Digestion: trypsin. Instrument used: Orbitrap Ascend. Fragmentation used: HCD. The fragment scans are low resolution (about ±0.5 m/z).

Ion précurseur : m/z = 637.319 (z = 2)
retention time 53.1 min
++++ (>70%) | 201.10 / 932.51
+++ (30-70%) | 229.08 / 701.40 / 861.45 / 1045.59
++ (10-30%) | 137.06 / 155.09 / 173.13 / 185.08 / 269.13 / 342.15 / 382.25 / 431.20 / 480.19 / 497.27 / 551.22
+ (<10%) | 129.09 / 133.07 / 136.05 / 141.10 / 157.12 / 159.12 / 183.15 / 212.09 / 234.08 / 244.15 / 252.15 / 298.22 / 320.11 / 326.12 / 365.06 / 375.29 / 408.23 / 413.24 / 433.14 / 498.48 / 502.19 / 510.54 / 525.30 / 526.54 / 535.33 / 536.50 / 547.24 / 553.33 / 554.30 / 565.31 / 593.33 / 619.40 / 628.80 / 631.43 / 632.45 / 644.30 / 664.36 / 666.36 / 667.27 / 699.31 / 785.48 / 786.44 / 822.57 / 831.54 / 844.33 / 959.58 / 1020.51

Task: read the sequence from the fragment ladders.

Precursor (2+) at m/z 637.319: neutral mass 1272.623 Da.

Reading from the C-terminal end, the y series starts at water plus a proton (19.018):
y? 155.09: +136.07 = a gap that this step does not resolve
y? 269.13: +114.04 = N
y? 382.25: +113.12 = L/I
y? 497.27: +115.02 = D
y? 644.30: +147.03 = F
y? 701.40: +57.10 = G
y? 861.45: +160.05 = C(+57.02)
y? 932.51: +71.06 = A
y? 1045.59: +113.08 = L/I
Remainder from the last y ion to MH+: 228.04 = possibly D + L/I, or E + V, or M + P, or N + N

From the N-terminus, the b series, with one proton (1.007) as its origin:
b2 229.08: +228.07 = possibly D + L/I, or E + V, or M + P, or N + N
b3 342.15: +113.07 = L/I
b4 413.24: +71.09 = A

Putting the steps together: [gap 228.07]LAC(+57.02)GFDLN[gap 136.07]. This is not a full sequence. Mass does not tell L from I, so L stands for either.

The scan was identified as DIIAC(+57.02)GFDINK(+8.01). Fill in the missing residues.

- DI: calculated 228.111, observed 228.07
- K(+8.01): calculated 136.109, observed 136.07
Total: 1272.626 Da calculated, 1272.623 Da from the precursor.

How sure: almost certain, 99%
Assigned peaks:
155.09	y1
269.13	y2
382.25	y3
497.27	y4
644.30	y5
701.40	y6
861.45	y7
431.20	y7++
932.51	y8
1045.59	y9
229.08	b2
342.15	b3
413.24	b4
137.06	y1-H2O
252.15	y2-NH3
480.19	y4-NH3
844.33	y7-NH3
201.10	a2